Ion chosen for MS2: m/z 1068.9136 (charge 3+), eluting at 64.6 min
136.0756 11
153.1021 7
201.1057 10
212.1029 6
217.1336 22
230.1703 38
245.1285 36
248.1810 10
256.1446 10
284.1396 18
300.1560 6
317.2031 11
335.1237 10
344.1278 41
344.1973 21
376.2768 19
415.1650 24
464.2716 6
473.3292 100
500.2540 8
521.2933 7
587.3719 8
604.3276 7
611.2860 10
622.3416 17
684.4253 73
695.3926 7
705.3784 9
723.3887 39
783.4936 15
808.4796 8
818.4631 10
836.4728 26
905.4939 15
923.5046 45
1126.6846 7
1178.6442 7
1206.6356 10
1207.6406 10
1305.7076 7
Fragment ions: y1 +K[+229.1629] (376.2768); y2 +P (473.3292); y3 +N (587.3719); y4 +P (684.4253); y5 +V (783.4936); y8 +PFV (1126.6846); b1 +[+229.1629]-S (317.2031); b2 +F (464.2716); b3 +G (521.2933); b4 +T (622.3416); b5 +T (723.3887); b6 +I (836.4728); b7 +S (923.5046); b9 +PW (1206.6356); b10 +V (1305.7076); b4-H2O (604.3276); b5-H2O (705.3784); b6-H2O (818.4631); b7-H2O (905.4939); a5 (695.3926); a6 (808.4796); a9 (1178.6442); internal PN (212.1029); internal PF-CO (217.1336); internal PF (245.1285); internal PW-CO (256.1446); internal PW (284.1396); internal DAL (300.1560); internal PMD (344.1278); internal PFV (344.1973); internal PMDA (415.1650); tag ion (230.1703); b9 13C (1207.6406)
Peptide: [+229.1629]-SFGTTISPWVVPMDALM[+15.9949]PFVVPNPK[+229.1629]
Assignment confidence: favoured
Could also be: [+229.1629]-SFGTTISPWVVPM[+15.9949]DALMPFVVPNPK[+229.1629] [outside chance]
The peaks do not settle the modification site.
From protein: Fumarylacetoacetase (Fah, P25093)
Protein positions: 254-278

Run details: Organism(s): Rattus norvegicus. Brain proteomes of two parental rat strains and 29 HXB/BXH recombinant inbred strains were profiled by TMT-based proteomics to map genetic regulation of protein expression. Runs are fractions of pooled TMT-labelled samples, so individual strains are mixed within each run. The sample: material: whole brain. Protease for the digest: trypsin. Spectra from Orbitrap Fusion, fragmentation method HCD.